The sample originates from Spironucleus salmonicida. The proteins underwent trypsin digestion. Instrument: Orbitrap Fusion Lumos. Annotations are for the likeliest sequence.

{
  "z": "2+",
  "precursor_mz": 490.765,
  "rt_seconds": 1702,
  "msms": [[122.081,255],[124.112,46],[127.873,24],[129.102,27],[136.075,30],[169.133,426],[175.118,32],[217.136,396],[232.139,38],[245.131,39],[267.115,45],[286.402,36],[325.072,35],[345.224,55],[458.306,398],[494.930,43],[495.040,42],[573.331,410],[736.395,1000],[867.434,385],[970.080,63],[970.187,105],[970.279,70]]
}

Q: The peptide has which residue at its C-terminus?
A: R = arginine.

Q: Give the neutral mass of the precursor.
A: 979.515 Da, where the mass equals 2 times (m/z − 1.00728).

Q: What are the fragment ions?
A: 175.118 is y1 +R, 232.139 is y2 +G, 345.224 is y3 +L, 458.306 is y4 +I, 573.331 is y5 +D, 736.395 is y6 +Y, 867.434 is y7 +M, 245.131 is b2 +IM, 217.136 is a2, 136.075 is imm Y

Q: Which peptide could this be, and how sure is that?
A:
- IMYDILGR - 0.99

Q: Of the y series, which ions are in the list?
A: y1, y2, y3, y4, y5, y6 and y7.

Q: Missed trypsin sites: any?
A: The peptide contains none.

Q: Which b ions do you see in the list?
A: b2.